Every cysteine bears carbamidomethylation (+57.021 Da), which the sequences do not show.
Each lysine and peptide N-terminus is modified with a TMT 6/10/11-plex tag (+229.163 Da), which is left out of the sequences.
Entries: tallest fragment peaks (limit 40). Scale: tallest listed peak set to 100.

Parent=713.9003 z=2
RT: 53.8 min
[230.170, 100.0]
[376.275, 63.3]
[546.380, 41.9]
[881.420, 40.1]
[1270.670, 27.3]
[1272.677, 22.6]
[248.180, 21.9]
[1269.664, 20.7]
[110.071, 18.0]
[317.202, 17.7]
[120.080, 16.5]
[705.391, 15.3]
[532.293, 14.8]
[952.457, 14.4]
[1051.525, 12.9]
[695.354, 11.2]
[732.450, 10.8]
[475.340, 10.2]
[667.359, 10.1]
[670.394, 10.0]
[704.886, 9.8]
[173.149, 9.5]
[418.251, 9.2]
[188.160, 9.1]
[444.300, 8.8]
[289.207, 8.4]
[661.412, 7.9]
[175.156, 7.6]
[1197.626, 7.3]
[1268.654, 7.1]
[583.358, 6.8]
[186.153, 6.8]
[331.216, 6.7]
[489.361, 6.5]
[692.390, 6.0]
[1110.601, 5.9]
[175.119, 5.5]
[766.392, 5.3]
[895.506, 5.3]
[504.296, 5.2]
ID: STNYADAVK [0.99]
Elemental formula: C57[13C]8H105N13[15N]2O20 | Monoisotopic mass: 1425.7869 Da | Error: -0.6 ppm | Intensity explained: 64% | Bond coverage: 8 of 8 | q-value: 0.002 | Peptide ends: one end was not made by the enzyme
Assigned peaks:
y1: 376.275
y2: 475.340
y3: 546.380
y4: 661.412
y5: 732.450
y6: 895.506
y8: 1110.601
b1: 317.202
b2: 418.251
b3: 532.293
b4: 695.354
b5: 766.392
b6: 881.420
b7: 952.457
b8: 1051.525
a1: 289.207
a3: 504.296
a4: 667.359
parent-NH3++: 705.391
whole tag: 230.170

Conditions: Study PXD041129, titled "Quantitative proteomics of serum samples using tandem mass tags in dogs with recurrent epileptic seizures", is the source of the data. Sample organism: Canis lupus. The sample: material: serum. Proteins were proteolysed with trypsin. Data acquired on Q Exactive.